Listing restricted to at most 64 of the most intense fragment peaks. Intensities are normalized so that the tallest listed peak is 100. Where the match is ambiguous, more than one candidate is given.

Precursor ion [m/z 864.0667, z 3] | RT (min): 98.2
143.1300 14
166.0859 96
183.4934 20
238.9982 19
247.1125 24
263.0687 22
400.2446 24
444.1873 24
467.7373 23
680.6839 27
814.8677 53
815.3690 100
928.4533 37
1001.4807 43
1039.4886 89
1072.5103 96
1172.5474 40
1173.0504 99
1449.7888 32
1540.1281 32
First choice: VM[Oxidation]DTC[Carbamidomethyl]LILHADHELNC[Carbamidomethyl]SAFATR
Assignment confidence: tentative
Measured neutral mass: 2589.178 Da
Peak labels:
  247.1125 b2
  814.8677 y14++
  815.3690 y14++ isotope
  1039.4886 y9
  1172.5474 y20++
  1173.0504 y20++ isotope

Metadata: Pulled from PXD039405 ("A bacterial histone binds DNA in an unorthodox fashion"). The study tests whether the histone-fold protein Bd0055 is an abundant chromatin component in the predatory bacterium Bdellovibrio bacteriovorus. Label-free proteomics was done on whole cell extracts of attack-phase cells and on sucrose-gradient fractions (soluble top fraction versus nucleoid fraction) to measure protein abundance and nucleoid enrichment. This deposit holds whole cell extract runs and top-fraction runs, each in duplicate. Sample details: organism: Bdellovibrio bacteriovorus; material: cells; extract: whole cell extract; method: Q Exactive, HCD, 120 min gradient. The proteins underwent trypsin digestion. Fragmentation method: HCD.